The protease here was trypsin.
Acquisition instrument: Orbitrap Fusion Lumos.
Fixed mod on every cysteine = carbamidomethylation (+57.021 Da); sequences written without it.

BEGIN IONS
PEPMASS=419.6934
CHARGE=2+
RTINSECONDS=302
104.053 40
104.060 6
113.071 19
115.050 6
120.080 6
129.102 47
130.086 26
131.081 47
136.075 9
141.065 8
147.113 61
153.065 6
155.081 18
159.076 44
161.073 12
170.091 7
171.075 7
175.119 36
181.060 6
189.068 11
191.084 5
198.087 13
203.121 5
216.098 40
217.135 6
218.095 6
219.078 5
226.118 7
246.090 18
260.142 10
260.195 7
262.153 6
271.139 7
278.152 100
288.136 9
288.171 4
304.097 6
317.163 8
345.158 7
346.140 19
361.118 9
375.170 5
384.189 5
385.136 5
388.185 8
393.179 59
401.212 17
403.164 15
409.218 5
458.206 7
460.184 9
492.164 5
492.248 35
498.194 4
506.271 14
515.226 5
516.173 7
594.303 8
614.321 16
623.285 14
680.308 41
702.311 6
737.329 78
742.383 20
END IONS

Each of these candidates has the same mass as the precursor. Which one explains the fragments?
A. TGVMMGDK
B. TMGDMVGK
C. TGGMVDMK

Candidate C, TGGMVDMK. How many b and y ions does each candidate match? 4 for A, 2 for B and 9 for C.

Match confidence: very high, 99%
Matched peaks:
104.053 → immonium M
115.050 → int. GG
129.102 → y1-H2O
130.086 → y1-NH3
131.081 → a2
141.065 → b2-H2O
147.113 → y1
159.076 → b2
161.073 → int. GM-CO
189.068 → int. GM
198.087 → b3-H2O
216.098 → b3
246.090 → int. GGM
260.142 → y2-H2O
278.152 → y2
288.136 → int. GMV
345.158 → int. GGMV
346.140 → int. MVD
375.170 → y3-H2O
393.179 → y3
403.164 → int. GMVD
492.248 → y4
623.285 → y5
680.308 → y6
737.329 → y7